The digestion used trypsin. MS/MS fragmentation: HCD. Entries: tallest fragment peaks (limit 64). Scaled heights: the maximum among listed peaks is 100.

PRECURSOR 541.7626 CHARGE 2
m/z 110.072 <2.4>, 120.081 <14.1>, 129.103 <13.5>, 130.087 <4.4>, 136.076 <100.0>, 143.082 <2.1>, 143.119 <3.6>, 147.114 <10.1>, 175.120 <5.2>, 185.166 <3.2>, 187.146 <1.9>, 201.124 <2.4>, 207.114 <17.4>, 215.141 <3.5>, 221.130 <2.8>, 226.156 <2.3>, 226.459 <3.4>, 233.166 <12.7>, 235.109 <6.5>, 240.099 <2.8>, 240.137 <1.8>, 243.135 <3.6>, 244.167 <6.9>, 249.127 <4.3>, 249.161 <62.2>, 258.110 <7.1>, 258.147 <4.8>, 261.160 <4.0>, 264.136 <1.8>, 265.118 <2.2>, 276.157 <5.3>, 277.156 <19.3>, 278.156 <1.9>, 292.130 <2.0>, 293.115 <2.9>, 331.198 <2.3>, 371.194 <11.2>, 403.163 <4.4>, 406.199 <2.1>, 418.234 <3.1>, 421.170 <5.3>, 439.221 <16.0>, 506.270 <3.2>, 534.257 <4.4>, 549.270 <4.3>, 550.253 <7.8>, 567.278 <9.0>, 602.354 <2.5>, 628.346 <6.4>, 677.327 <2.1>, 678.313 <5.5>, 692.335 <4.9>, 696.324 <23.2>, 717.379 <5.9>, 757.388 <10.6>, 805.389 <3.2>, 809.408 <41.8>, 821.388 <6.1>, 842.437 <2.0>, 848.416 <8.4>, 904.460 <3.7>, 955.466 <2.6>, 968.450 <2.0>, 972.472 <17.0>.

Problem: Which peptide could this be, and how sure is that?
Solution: AYMDALSSPK
Probability correct: 99%

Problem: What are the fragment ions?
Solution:
y1: 147.11
y2: 244.17
y3: 331.20
y4: 418.23
y6: 602.35
y7: 717.38
y8: 848.42
b2: 235.11
y1-H2O: 129.10
y1-NH3: 130.09
y2-H2O: 226.16
a2: 207.11
imm Y: 136.08

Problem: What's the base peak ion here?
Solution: Ion: imm Y. m/z: 136.076. Corresponds to the immonium ion of tyrosine.

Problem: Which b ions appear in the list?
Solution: b2.

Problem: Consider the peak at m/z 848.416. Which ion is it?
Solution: m/z 848.416 corresponds to y8, i.e. the last 8 residues (MDALSSPK), charge 1+.